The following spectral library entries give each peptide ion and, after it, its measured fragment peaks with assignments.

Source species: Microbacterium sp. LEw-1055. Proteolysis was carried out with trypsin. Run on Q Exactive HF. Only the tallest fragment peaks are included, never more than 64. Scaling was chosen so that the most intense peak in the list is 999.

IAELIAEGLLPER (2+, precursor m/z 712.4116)
997.565/343 = y9
884.489/916 = y8
813.444/325 = y7
684.401/321 = y6
628.387/111
514.299/98 = y4
427.257/287 = b4
420.487/113
401.217/388 = y3
384.189/169 = y3-NH3
314.172/763 = b3
227.175/103 = internal LI
215.140/118
201.088/134 = internal AE
199.181/156 = internal LI-CO
197.129/95
185.128/727 = b2
175.119/372 = y1
157.134/183 = a2
130.086/157
129.102/131
120.081/92
110.072/999
Confidence: 99%